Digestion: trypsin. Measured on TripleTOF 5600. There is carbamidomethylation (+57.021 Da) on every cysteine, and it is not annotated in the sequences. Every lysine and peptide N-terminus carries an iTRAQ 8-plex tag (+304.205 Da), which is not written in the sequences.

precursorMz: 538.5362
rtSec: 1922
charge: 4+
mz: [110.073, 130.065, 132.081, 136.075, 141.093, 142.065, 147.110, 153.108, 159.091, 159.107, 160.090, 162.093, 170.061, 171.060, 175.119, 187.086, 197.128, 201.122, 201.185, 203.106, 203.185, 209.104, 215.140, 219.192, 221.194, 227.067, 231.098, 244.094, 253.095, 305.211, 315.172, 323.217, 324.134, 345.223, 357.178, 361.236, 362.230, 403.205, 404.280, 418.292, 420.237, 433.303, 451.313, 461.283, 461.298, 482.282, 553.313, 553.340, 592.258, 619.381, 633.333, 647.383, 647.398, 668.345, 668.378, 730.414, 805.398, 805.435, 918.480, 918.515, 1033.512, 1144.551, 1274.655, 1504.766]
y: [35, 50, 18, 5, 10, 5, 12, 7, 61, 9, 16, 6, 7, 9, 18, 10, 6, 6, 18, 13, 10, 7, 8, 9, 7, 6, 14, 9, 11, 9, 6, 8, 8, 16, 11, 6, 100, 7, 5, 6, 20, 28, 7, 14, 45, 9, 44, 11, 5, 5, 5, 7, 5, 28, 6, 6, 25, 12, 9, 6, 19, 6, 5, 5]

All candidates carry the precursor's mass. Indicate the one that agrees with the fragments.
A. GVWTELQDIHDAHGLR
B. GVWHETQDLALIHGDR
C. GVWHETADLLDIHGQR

It is A, GVWTELQDIHDAHGLR. Counting the matched b and y ions gives 14 for A, 5 for B and 5 for C.

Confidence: 99%
Labelled peaks: y1 175.119 | y3 345.223 | y4 482.282 | y5 553.313 | y6 668.345 | y7 805.398 | y7++ 403.205 | y8 918.480 | y9 1033.512 | y11 1274.655 | y13 1504.766 | b1 362.230 | b2 461.298 | b3 647.383 | y10-NH3 1144.551 | b4-H2O 730.414 | a2 433.303 | a3 619.381 | internal AH 209.104 | internal TE 231.098 | internal QD 244.094 | internal LQD 357.178 | immonium H 110.073 | immonium W 159.091 | tag ion 305.211